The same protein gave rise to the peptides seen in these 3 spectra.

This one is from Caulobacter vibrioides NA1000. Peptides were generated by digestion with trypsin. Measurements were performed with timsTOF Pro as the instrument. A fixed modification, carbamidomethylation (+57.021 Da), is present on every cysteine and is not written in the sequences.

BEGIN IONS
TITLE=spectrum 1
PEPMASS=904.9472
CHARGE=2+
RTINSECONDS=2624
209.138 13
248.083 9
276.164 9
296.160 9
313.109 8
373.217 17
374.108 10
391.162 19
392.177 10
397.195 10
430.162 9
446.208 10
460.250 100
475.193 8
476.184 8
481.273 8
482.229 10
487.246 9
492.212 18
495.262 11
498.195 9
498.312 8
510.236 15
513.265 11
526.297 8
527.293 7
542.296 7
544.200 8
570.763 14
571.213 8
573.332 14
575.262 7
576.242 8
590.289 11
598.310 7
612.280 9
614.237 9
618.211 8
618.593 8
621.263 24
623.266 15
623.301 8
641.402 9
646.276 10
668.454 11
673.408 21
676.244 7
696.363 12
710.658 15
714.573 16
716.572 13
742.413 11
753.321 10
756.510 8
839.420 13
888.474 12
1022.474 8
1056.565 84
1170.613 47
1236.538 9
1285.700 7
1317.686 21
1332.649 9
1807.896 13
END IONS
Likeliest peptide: DQFTFNPATDVISPTR
Confidence: 0.99
Also possible: none in contention
Peak identities:
- y4, 460.250
- y10, 1056.565
- y11, 1170.613
- b5-H2O, 621.263
- y12, 1317.686
- b3, 391.162
- b4, 492.212
- y3, 373.217
- int FTFN, 510.236
- y5, 573.332
- y8, 888.474
- b6, 753.321
- y2, 276.164
- b11, 1236.538
- b9, 1022.474

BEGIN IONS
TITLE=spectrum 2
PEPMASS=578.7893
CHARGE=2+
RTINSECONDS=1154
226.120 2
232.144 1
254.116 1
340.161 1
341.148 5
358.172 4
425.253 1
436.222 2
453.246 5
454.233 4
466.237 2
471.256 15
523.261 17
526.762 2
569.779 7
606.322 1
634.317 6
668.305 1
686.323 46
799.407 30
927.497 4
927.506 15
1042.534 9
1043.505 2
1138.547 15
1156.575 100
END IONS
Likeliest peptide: NDKLYGSFGR
Confidence: 0.99
Also possible: none in contention
Peak identities:
- parent, 1156.575
- y6, 686.323
- y7, 799.407
- y5, 523.261
- y8, 927.506
- b4, 471.256
- y9, 1042.534
- parent-H2O++, 569.779
- b5, 634.317
- b4-H2O, 453.246
- b3-NH3, 341.148
- b4-NH3, 454.233
- b3, 358.172
- y4, 466.237
- y6-H2O, 668.305
- a5, 606.322
- y2, 232.144
- b3-H2O, 340.161

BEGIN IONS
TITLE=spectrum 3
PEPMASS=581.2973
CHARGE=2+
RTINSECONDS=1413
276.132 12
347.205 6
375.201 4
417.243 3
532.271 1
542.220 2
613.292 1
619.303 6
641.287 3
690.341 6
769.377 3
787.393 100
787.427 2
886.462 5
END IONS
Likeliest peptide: AGFVPASDGNVK
Confidence: 0.99
Also possible: none in contention
Peak identities:
- y8, 787.393
- b3, 276.132
- y7, 690.341
- a4, 347.205
- y6, 619.303
- y9, 886.462
- b4, 375.201
- y4, 417.243
- y8-H2O, 769.377
- int PASDGN, 542.220
- y5, 532.271

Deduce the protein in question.
OAR protein (CCNA_00974, A0A0H3C6X0).

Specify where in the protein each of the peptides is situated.
AGFVPASDGNVK (106-117), DQFTFNPATDVISPTR (380-395), NDKLYGSFGR (609-618).

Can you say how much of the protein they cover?
38 of its 1055 residues (4%).